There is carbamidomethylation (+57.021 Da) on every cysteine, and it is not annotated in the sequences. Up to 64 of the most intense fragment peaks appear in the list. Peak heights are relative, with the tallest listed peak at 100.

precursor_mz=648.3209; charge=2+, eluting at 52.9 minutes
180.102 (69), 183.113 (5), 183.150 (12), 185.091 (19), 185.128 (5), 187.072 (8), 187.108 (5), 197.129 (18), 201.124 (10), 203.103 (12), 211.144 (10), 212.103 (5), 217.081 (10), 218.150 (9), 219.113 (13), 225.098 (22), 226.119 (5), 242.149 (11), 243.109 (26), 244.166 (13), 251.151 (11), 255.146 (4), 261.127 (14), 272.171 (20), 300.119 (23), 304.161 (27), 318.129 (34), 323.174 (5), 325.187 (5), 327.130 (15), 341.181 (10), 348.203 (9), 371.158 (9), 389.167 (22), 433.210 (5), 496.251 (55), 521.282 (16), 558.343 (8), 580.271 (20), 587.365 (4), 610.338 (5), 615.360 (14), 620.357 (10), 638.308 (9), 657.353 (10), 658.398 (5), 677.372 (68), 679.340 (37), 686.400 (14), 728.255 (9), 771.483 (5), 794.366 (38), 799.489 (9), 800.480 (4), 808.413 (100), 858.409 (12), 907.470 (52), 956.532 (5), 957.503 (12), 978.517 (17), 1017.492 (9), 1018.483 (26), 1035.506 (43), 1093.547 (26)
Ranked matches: {"TTDAVMGVFGAAR": 0.90}
Mods: none; Error: -5.2 ppm; Explained intensity: 31%; Cleavages seen: 7 of 12; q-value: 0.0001; Residues whose order the peaks leave open: F9-R13
Fragment annotation:
  521.282 y5
  620.357 y6
  677.372 y7
  808.413 y8
  978.517 y10
  1093.547 y11
  203.103 b2
  318.129 b3
  389.167 b4
  185.091 b2-H2O
  300.119 b3-H2O
  371.158 b4-H2O

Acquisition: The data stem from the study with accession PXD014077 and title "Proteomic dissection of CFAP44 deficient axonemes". Taxonomy: Leishmania mexicana MHOM/GT/2001/U1103. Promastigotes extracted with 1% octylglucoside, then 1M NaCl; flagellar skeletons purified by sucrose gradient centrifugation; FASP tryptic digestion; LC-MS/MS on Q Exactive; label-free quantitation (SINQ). Sample conditions: strain: MHOM/GT/2001/U1103 Cas9 T7; material: flagellar skeletons (axonemes) of promastigotes; genotype: parental (Cas9 T7); extract: detergent- and salt-insoluble flagellar skeleton fraction. The digesting enzyme was trypsin. Which instrument and fragmentation? Q Exactive and HCD.